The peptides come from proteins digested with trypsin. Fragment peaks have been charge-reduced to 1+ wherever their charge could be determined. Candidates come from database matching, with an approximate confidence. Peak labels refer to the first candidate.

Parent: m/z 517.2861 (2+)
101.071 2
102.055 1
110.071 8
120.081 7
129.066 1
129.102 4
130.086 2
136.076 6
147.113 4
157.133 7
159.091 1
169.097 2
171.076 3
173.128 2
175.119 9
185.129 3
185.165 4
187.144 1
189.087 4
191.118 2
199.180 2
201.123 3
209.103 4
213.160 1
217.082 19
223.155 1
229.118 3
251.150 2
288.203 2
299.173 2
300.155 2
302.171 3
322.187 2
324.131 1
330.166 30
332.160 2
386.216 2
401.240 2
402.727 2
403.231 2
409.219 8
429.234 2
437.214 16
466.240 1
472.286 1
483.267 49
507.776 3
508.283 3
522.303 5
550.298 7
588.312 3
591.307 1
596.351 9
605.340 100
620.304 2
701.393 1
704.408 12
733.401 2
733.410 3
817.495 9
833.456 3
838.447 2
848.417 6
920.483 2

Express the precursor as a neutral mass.
The calculation (m/z − 1.00728) × 2 returns 1032.558 Da.

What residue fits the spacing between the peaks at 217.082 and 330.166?
A difference of 113.084 is observed; it matches leucine or isoleucine (L/I), residue mass 113.084.

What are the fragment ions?
175.119 y1+ | 508.283 y4+ | 605.340 y5+ | 704.408 y6+ | 817.495 y7+ | 217.082 b2+ | 330.166 b3+ | 429.234 b4+ | 588.312 y5-NH3+ | 189.087 a2+ | 302.171 a3+ | 401.240 a4+ | 169.097 int. PA | 185.165 int. LV-CO | 201.123 int. DL-CO | 213.160 int. LV | 229.118 int. DL | 332.160 int. PAY | 136.076 imm. Y

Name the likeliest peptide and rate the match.
1. TDLVPAYVR | very high

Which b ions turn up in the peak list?
b2, b3 and b4.

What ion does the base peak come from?
That's y5+ at m/z 605.340, in other words the last 5 residues (PAYVR), charge 1+.

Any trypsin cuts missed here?
None were missed.